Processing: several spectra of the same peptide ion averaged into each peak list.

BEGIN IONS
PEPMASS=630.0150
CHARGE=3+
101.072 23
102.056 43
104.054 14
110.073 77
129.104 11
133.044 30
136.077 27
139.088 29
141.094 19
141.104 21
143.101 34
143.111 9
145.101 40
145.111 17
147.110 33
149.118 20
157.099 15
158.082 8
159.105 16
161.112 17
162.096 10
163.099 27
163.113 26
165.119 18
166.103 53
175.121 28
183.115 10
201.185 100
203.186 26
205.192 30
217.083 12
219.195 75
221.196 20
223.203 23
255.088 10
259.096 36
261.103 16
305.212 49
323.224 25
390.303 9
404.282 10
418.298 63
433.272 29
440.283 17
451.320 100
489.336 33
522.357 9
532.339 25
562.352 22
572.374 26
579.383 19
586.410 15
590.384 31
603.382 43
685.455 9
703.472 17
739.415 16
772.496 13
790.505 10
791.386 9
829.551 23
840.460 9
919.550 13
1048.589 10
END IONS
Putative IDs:
* (itraq8)-LATLSEETC(cam)QK(itraq8) (99%)
Elemental formula: C66[13C]14H138N20[15N]2O27S | Calculated monoisotopic mass: 1887.0233 Da | Share of listed intensity explained: 33% | Source protein: Peptidyl-lysine N-acetyltransferase PatZ (patZ, P76594) | Order not fixed by the main ion series: none
Identified fragments: Imm-Q at 101.072; Imm-E at 102.056; Imm-C(cam) at 133.044; tag ion at 305.212; a1+ at 390.303; b1+ at 418.298; y1+ at 451.320; b2+ at 489.336; y2-NH3+ at 562.352; b3-H2O+ at 572.374; y2+ at 579.383; b3+ at 590.384; b4-H2O+ at 685.455; b4+ at 703.472; y3+ at 739.415; b5-H2O+ at 772.496; b5+ at 790.505; y4+ at 840.460; b6+ at 919.550; b7+ at 1048.589

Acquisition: Source organism: Escherichia coli. Acquired with HCD fragmentation.